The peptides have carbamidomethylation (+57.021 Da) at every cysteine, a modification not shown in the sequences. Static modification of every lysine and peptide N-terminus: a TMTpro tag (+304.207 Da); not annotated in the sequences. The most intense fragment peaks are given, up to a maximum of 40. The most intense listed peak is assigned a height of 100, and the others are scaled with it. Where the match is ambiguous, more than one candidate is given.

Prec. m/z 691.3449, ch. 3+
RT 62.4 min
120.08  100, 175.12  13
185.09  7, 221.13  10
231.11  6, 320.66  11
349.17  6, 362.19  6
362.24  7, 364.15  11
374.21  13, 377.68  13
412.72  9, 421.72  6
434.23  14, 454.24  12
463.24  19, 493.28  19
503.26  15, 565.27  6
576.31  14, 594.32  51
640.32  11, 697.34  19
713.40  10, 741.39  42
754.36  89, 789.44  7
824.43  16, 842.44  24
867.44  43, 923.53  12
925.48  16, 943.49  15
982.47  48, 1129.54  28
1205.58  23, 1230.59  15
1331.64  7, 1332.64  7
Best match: GMTFTTFDLGGHEQAR
Confidence: high, 99%
Mods: only the fixed ones
Theoretical neutral mass: 2071.0118 Da
Precursor error: +0.5 ppm
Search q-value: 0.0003
Species: Mus musculus
Neutral mass: 2071.013 Da
Specificity: one end was not made by the enzyme
Interpreted peaks: immonium F 120.08, y7 754.36, b3 594.32, y9 982.47, y8 867.44, b4 741.39, y10 1129.54, b5 842.44, b8 1205.58, b2 493.28, y6 697.34, b5-H2O 824.43, b6-H2O 925.48, b6 943.49, y11 1230.59, y4 503.26, b3-H2O 576.31, y8 2+ 434.23, y7 2+ 377.68, y3 374.21, y1 175.12, y5 2+ 320.66, y5 640.32, internal TFD 364.15, a4 713.40, b1 362.24, y12 M+1 1332.64, y12 1331.64, y10 2+ 565.27, y6 2+ 349.17

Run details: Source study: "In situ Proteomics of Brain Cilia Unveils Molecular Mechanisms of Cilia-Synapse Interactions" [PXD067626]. The sample is from Mus musculus. Sample details: extract: streptavidin-enriched biotinylated proteins; fraction: fraction 7. Protease for the digest: trypsin. Fragmented by HCD.